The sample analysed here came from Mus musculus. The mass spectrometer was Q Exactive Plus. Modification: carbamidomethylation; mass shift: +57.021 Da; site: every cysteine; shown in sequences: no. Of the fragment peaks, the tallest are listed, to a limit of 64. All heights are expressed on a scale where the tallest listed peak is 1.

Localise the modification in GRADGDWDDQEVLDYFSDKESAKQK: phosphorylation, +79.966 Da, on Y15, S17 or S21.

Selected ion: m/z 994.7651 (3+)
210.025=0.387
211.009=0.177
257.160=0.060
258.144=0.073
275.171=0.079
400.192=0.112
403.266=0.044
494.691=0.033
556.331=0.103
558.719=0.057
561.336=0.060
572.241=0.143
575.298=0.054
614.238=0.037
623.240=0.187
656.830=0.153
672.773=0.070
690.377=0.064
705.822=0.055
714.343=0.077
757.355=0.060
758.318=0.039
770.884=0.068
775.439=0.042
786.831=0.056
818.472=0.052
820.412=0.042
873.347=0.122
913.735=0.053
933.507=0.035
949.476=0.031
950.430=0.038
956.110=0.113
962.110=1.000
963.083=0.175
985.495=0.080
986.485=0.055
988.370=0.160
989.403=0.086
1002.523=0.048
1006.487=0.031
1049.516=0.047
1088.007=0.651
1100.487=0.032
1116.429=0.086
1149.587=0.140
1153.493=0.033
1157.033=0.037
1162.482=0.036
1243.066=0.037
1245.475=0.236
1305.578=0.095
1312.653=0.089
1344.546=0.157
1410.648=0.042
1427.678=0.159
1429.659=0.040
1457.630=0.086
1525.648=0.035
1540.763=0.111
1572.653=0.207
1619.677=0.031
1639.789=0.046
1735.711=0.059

S17 accounts for y9 at 1100.487 and b15 at 1735.711, which Y15 cannot do. The observation of y5 at 561.336, y6 at 690.377 and y7 at 818.472 is consistent with S17 and inconsistent with S21. The modified site is S17, giving GRADGDWDDQEVLDYFS[+79.9663]DKESAKQK.

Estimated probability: 0.99
Fragment annotation:
| m/z | ion |
|---|---|
| 257.16 | y2-H2O |
| 258.14 | y2-NH3 |
| 275.17 | y2 |
| 400.19 | b4 |
| 403.27 | y3 |
| 494.69 | b9++ |
| 558.72 | b10++ |
| 561.34 | y5 |
| 572.24 | b6 |
| 575.30 | y10-H3PO4++ |
| 614.24 | b11-H2O++ |
| 623.24 | b11++ |
| 656.83 | y11-H3PO4++ |
| 672.77 | b12++ |
| 690.38 | y6 |
| 705.82 | y11++ |
| 714.34 | y12-H3PO4++ |
| 758.32 | b7 |
| 770.88 | y13-H3PO4++ |
| 786.83 | b14++ |
| 818.47 | y7 |
| 820.41 | y14-H3PO4++ |
| 873.35 | b8 |
| 933.51 | y8 |
| 962.11 | precursor-H3PO4+++ |
| 988.37 | b9 |
| 1002.52 | y9-H3PO4 |
| 1006.49 | y17-H3PO4++ |
| 1100.49 | y9 |
| 1116.43 | b10 |
| 1149.59 | y10-H3PO4 |
| 1157.03 | y19-H3PO4++ |
| 1162.48 | b20-H3PO4++ |
| 1243.07 | y21-H3PO4++ |
| 1245.48 | b11 |
| 1305.58 | b23-H3PO4++ |
| 1312.65 | y11-H3PO4 |
| 1344.55 | b12 |
| 1427.68 | y12-H3PO4 |
| 1457.63 | b13 |
| 1525.65 | y12 |
| 1540.76 | y13-H3PO4 |
| 1572.65 | b14 |
| 1735.71 | b15 |